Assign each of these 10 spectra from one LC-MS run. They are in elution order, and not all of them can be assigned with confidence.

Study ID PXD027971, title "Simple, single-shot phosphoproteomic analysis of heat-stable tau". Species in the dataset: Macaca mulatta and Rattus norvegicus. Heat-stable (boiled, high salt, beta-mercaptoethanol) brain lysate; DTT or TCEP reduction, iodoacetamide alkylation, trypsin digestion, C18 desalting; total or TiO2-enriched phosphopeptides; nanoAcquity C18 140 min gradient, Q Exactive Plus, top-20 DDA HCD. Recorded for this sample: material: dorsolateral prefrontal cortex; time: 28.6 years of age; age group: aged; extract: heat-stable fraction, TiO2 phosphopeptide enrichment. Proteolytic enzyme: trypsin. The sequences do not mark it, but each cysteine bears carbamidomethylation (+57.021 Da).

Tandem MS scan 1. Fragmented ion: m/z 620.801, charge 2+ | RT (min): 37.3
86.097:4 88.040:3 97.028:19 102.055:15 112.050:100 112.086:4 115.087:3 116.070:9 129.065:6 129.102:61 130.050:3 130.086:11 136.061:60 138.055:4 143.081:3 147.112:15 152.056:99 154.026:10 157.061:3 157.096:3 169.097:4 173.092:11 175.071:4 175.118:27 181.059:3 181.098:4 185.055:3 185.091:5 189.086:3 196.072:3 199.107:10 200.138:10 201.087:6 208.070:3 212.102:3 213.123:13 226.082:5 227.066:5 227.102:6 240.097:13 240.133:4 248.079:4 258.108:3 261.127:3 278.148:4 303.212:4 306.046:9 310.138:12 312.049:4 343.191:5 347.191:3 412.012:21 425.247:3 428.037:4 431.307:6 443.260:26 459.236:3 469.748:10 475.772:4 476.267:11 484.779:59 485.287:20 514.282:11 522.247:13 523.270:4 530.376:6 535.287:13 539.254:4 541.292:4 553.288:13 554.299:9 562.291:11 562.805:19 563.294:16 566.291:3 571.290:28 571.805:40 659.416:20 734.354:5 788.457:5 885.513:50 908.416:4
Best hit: SST(+79.97)PEEVKKR (high)
What each peak is: Imm-E 102.055, Imm-R-NH3 112.086, b2-H2O 157.061, b2 175.071, y1 175.118, b3-H3PO4 258.108, y2 303.212, y3 431.307, y7++ 443.260, y8-H3PO4++ 484.779, y4 530.376, precursor-H3PO4++ 571.805, y5 659.416, y6 788.457, y7 885.513

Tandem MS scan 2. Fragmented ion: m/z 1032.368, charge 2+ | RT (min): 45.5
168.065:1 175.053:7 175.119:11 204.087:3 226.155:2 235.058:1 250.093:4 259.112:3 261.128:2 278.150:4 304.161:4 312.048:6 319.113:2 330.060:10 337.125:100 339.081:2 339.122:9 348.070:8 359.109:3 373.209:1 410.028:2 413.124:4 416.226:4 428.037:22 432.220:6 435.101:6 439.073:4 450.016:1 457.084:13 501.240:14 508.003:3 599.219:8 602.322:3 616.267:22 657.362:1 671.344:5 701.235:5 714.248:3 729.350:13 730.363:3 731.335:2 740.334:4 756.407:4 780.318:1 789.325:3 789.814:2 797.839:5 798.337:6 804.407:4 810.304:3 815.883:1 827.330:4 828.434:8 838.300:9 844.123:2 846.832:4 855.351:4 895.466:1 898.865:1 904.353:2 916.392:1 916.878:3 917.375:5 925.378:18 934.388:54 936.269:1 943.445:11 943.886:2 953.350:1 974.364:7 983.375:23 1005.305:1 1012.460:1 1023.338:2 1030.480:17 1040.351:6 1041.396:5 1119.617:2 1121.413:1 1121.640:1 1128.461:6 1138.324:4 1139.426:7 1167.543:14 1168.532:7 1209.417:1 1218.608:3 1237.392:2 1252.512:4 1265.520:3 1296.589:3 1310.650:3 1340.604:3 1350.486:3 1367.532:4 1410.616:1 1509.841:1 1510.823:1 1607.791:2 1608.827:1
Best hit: ASDDS(+79.97)NEHSDVIDS(+79.97)QER (high)
What each peak is: y1 175.119, y2 304.161, y3 432.220, y4-H3PO4 501.240, y4 599.219, y5-H3PO4 616.267, b7-H3PO4 701.235, y5 714.248, y6-H3PO4 729.350, y13-H3PO4++ 789.325, y6-NH3 810.304, y6 827.330, y7-H3PO4 828.434, y13++ 838.300, y14-H3PO4++ 846.832, y15-H3PO4++ 904.353, b8 936.269, y8-H3PO4 943.445, precursor-H3PO4++ 983.375, b9-H2O 1005.305, y9-H3PO4 1030.480, b10-H3PO4 1040.351, y9 1128.461, b10 1138.324, b11-H3PO4 1139.426, y10-H3PO4 1167.543, b11 1237.392, b12-H3PO4 1252.512, y10 1265.520, y11-H3PO4 1296.589, b12 1350.486, b13-H3PO4 1367.532, y12-H3PO4 1410.616

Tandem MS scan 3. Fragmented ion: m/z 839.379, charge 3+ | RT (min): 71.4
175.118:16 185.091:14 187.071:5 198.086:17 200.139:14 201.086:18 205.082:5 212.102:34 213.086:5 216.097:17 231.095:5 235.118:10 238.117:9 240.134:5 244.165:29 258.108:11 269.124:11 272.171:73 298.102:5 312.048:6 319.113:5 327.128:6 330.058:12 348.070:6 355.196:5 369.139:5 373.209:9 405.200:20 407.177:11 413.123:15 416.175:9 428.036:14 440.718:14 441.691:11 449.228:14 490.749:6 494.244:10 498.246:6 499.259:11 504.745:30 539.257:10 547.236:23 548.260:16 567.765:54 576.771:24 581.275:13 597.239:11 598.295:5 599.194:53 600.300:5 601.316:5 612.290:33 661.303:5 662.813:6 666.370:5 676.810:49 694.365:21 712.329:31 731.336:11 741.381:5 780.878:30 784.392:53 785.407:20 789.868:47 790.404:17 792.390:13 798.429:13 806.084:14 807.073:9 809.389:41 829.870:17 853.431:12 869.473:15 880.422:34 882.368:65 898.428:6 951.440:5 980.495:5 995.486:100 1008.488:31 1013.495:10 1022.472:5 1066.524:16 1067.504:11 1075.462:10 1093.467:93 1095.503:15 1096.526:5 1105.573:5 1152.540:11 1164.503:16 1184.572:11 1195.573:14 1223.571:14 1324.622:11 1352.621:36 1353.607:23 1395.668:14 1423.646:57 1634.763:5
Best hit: REHASIDAQSGAEAPNPSTSAS(+79.97)PR (fairly high); alternatively REHASIDAQSGAEAPNPSTS(+79.97)ASPR (very low)
Localization is not certain.
What each peak is, assuming the first: y1 175.118, PS internal 185.091, DA internal 187.071, QS-H2O internal 198.086, AE internal 201.086, PN internal 212.102, QS internal 216.097, GAE internal 258.108, b2-NH3 269.124, y2 272.171, b7++ 405.200, b8++ 440.718, y8++ 441.691, b4 494.244, y10-H3PO4++ 498.246, y5-H3PO4 499.259, b9++ 504.745, b10-H2O++ 539.257, y10++ 547.236, b10++ 548.260, b11-H2O++ 567.765, b11++ 576.771, b5 581.275, y5 597.239, y12-H3PO4++ 598.295, y6-H3PO4 600.300, b12++ 612.290, a6 666.370, b13++ 676.810, b6 694.365, b14++ 712.329, y8-H3PO4 784.392, b7 809.389, b8 880.422, y8 882.368, y9-H3PO4 898.428, b19-H2O++ 951.440, a9 980.495, y10-H3PO4 995.486, b9 1008.488, y11-H3PO4 1066.524, y10-H2O 1075.462, y10 1093.467, b10 1095.503, b11 1152.540, y11 1164.503, y12-H3PO4 1195.573, b12 1223.571, a13 1324.622, b13 1352.621, b14 1423.646, b16 1634.763

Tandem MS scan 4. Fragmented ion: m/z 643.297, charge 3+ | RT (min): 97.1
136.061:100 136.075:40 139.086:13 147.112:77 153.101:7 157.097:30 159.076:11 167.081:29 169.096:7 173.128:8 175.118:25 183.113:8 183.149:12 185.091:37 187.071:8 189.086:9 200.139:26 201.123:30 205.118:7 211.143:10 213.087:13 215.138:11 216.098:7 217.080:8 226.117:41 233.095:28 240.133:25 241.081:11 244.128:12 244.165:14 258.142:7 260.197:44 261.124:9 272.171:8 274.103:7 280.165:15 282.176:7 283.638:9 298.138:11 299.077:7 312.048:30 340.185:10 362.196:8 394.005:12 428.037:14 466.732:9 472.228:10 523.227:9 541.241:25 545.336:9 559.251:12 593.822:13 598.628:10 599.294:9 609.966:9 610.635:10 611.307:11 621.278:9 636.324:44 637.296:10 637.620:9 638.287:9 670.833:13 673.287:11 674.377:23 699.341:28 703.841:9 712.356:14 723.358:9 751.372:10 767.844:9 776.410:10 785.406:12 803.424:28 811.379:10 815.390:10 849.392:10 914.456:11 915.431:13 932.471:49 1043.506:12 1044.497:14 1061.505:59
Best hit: EMKTS(+79.97)PLEEEEREIK (high)
What each peak is: y1 147.112, a2 233.095, y2 260.197, PLE internal 340.185, y7++ 466.732, b4-H2O 472.228, y4 545.336, b5-H3PO4 559.251, precursor-H3PO4+++ 610.635, y10++ 636.324, precursor-H2O+++ 637.296, precursor-NH3+++ 637.620, y11-H3PO4++ 670.833, y5 674.377, y6-H2O 785.406, y6 803.424, y7-H2O 914.456, y7-NH3 915.431, y7 932.471, y8-H2O 1043.506, y8-NH3 1044.497, y8 1061.505

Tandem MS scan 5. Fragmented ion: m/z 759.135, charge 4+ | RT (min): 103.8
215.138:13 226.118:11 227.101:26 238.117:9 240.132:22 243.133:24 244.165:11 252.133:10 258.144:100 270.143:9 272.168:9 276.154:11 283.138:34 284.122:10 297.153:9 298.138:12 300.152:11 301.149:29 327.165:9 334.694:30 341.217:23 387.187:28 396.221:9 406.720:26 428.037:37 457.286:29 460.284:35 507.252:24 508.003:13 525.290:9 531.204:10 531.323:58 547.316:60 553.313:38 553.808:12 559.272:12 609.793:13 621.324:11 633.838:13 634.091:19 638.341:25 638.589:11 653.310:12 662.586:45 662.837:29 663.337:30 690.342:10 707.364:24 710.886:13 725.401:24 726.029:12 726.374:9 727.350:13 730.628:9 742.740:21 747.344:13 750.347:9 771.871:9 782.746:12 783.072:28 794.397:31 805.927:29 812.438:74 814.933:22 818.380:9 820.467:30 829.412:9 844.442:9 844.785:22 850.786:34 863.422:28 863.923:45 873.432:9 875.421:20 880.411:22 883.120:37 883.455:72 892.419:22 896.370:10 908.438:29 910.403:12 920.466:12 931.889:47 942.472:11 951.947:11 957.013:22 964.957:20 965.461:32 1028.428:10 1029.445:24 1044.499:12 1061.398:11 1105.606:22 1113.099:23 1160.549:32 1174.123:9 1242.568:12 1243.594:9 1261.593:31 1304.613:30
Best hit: SGLEPASS(+79.97)PSKGSEPRPLAPPVSGHATIAR (medium); alternatively SGLEPAS(+79.97)SPSKGSEPRPLAPPVSGHATIAR (very low)
Localization is not certain.
What each peak is, assuming the first: b3-H2O 240.132, b3 258.144, EPA internal 298.138, GLE internal 300.152, y6++ 334.694, b4 387.187, y8++ 406.720, y4 460.284, y5 531.323, y16+++ 547.316, y11++ 553.313, y19+++ 638.341, y7 725.401, y8 812.438, y16++ 820.467, y26+++ 883.120, y26+++ isotope 883.455, b27+++ 892.419, y19++ 957.013, b19++ 964.957, b19++ isotope 965.461, y11 1105.606, y22++ 1113.099, b25-NH3++ 1243.594

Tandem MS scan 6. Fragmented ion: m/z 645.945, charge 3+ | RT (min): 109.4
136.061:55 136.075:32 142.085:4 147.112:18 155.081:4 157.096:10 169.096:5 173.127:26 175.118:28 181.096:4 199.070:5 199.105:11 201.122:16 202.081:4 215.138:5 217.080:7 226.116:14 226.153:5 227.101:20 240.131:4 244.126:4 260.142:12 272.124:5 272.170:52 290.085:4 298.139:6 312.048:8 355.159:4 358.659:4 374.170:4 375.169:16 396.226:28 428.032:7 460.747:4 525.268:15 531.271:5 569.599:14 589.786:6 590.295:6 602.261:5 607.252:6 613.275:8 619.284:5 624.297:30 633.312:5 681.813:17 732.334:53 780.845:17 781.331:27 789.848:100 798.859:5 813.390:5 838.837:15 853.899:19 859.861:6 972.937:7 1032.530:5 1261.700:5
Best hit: MKDTDS(+79.97)EEEIREAFR (high)
What each peak is: y1 175.118, DT-H2O internal 199.070, DT internal 217.080, KD internal 244.126, b2 260.142, b3 375.169, y6++ 396.226, y7++ 460.747, y8++ 525.268, y9++ 589.786, y14+++ 602.261, precursor-H3PO4+++ 613.275, y10-H3PO4++ 624.297, y11-H3PO4++ 681.813, y12-H3PO4++ 732.334, y12++ 781.331, y13-H3PO4++ 789.848, y13++ 838.837, y14-H3PO4++ 853.899

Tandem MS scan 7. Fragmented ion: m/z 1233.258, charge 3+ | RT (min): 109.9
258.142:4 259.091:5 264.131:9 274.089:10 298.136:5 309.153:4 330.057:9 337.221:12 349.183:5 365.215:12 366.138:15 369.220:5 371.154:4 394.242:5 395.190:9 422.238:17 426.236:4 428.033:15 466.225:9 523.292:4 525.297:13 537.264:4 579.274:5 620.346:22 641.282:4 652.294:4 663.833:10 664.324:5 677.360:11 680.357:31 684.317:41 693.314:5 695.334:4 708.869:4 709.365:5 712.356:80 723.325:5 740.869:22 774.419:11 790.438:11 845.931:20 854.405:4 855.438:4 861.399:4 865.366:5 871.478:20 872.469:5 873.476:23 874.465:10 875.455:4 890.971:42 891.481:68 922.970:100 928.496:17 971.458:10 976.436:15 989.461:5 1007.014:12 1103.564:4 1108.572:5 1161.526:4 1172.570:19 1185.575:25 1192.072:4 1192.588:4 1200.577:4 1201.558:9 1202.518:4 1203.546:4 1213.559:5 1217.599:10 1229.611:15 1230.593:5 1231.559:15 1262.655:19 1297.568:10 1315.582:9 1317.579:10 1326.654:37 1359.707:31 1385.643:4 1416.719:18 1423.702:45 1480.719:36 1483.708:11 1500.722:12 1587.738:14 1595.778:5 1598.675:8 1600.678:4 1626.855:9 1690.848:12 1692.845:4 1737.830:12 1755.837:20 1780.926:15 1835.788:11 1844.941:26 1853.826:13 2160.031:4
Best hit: EKVVS(+79.97)PPATPDNPADSPAPGPLGPPGPM(+15.99)GPPGPPGPPR (high)
What each peak is: b2 258.142, GPPG internal 309.153, PPGP internal 349.183, PGPL internal 365.215, VVS(+79.97) internal 366.138, y3 369.220, PADS internal 371.154, PGPLG internal 422.238, y4 426.236, y5 523.292, b5-H3PO4 525.297, PPATPD internal 579.274, y6 620.346, y14++ 663.833, y7 677.360, y15-CH4SO++ 680.357, y16-CH4SO++ 708.869, y16-CH4SO++ isotope 709.365, y15++ 712.356, y16++ 740.869, y8 774.419, b8-H3PO4 790.438, y18++ 845.931, y9 871.478, y19++ 874.465, y20-CH4SO++ 890.971, b9-H3PO4 891.481, y20++ 922.970, y10 928.496, b9-H2O 971.458, b9 989.461, y22++ 1007.014, b11-H3PO4 1103.564, y12 1172.570, y26++ 1192.072, precursor-H3PO4+++ 1200.577, b11 1201.558, b12-H3PO4 1217.599, y13 1229.611, y14-CH4SO 1262.655, b12-H2O 1297.568, b12 1315.582, y14 1326.654, y15-CH4SO 1359.707, b28++ 1385.643, y16-CH4SO 1416.719, y15 1423.702, y16 1480.719, b14 1483.708, b15-H3PO4 1500.722, b16-H3PO4 1587.738, b15 1598.675, y18-CH4SO 1626.855, y18 1690.848, b18-H3PO4 1755.837, y20-CH4SO 1780.926, b18-H2O 1835.788, y20 1844.941, b18 1853.826

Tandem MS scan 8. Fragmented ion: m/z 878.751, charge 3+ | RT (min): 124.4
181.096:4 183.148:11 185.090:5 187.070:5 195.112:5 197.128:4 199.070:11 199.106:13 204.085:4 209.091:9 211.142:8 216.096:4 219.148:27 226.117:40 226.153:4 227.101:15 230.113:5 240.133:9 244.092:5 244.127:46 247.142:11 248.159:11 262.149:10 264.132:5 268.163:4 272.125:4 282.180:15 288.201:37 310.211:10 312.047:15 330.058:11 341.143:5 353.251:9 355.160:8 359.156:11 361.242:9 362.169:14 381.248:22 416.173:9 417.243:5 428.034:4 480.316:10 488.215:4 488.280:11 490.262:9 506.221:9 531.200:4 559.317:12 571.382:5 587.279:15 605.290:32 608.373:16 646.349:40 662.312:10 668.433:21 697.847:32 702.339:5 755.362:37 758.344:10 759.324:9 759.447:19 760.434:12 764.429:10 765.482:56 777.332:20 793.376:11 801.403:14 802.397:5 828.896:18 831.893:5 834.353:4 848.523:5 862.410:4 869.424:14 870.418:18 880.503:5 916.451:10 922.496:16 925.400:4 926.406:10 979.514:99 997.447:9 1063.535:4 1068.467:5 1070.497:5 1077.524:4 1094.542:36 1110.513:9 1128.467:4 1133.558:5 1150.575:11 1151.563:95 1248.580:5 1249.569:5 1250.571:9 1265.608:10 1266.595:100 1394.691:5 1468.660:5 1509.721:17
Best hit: APLVVQPEQTAS(+79.97)EEET(+79.97)PPPLLTK (medium); alternatively APLVVQPEQT(+79.97)ASEEET(+79.97)PPPLLTK (very low)
Localization is not certain.
What each peak is, assuming the first: y2 248.159, b3 282.180, a4 353.251, y3 361.242, b4 381.248, b5 480.316, y5 571.382, b6 608.373, y6 668.433, y7 765.482, y13-H2O++ 777.332, y8-H3PO4 848.523

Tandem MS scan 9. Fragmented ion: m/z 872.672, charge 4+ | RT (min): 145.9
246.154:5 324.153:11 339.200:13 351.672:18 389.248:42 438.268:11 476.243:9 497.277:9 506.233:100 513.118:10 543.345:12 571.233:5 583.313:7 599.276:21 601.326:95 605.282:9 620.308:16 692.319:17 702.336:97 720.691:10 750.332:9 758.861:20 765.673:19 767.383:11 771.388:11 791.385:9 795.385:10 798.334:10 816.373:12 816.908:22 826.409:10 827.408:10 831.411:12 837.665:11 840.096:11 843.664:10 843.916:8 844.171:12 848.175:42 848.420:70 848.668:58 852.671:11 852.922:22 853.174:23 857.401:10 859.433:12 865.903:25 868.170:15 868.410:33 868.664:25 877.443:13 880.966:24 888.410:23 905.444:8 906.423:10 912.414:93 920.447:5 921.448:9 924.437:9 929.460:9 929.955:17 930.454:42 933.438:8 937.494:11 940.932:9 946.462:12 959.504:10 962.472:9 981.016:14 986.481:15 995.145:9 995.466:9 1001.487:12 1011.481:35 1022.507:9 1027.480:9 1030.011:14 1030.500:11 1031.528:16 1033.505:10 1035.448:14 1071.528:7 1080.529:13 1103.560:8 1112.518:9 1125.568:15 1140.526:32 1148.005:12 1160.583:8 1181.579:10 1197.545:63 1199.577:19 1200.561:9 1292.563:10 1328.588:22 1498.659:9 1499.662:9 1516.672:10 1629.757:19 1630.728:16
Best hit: (+42.01)-SYGRPPPDVEGMTSLKVDNLTYRTS(+79.97)PDTLR (fairly high); alternatively (+42.01)-SYGRPPPDVEGMTSLKVDNLTYRT(+79.97)SPDTLR (very low)
Localization is not certain.
What each peak is, assuming the first: y3 389.248, b4 506.233, y5-H2O 583.313, b11++ 599.276, y5 601.326, y15+++ 620.308, y18+++ 720.691, y6-H2O 750.332, y12++ 758.861, b21+++ 767.383, y7-H3PO4 771.388, y13++ 816.373, y14-H3PO4++ 816.908, y21+++ 826.409, precursor-H3PO4++++ 848.175, precursor-H3PO4++++ isotope 848.420, precursor-H3PO4++++ 2nd isotope 848.668, y14-NH3++ 857.401, y22+++ 859.433, y14++ 865.903, precursor-H2O++++ 868.170, precursor-NH3++++ 868.410, precursor-NH3++++ isotope 868.664, y15-H3PO4++ 880.966, b8 912.414, b17-NH3++ 920.447, y15-NH3++ 921.448, y15++ 929.955, y16-H3PO4++ 937.494, y25+++ 962.472, y17-H3PO4++ 981.016, b18++ 986.481, b26+++ 995.466, b9 1011.481, y17++ 1030.011, y18-H2O++ 1071.528, y18++ 1080.529, y20-H3PO4++ 1125.568, b10 1140.526, b11 1197.545, b12 1328.588, b14-H2O 1498.659, b14-NH3 1499.662, b14 1516.672, b15 1629.757

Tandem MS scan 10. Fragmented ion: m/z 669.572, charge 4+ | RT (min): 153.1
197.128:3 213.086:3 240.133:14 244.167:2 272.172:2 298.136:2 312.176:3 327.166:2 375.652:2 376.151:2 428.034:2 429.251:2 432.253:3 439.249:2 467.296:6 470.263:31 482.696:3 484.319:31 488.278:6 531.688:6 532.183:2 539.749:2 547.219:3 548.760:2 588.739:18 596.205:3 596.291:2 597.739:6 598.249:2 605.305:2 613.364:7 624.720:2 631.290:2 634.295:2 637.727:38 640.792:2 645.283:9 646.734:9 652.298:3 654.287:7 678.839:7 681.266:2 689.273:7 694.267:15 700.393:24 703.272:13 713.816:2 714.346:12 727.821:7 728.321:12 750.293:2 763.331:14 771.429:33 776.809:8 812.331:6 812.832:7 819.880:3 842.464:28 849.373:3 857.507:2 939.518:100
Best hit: RRGS(+79.97)SGS(+79.97)VDETLFALPAASEPVIR (low); alternatively RRGS(+79.97)S(+79.97)GSVDETLFALPAASEPVIR (very low); alternatively RRGSS(+79.97)GS(+79.97)VDETLFALPAASEPVIR (very low)
Localization is not certain.
What each peak is, assuming the first: PV internal 197.128, PAA internal 240.133, PAAS internal 327.166, b7-H3PO4++ 375.652, b4-H3PO4 439.249, y4-NH3 467.296, y9++ 470.263, b9-H3PO4++ 482.696, y4 484.319, b9++ 531.688, b10-H3PO4++ 547.219, b10++ 596.205, b11-H3PO4++ 597.739, y5 613.364, b11-H2O++ 637.727, b11++ 646.734, b12-H3PO4++ 654.287, b12-H2O++ 694.267, y6 700.393, b12++ 703.272, b13-H3PO4++ 727.821, b13-H3PO4++ isotope 728.321, b7-H3PO4 750.293, b14-H3PO4++ 763.331, y7 771.429, b13++ 776.809, b14++ 812.331, b14++ isotope 812.832, b15-H3PO4++ 819.880, y8 842.464, b8-H3PO4 849.373, y9 939.518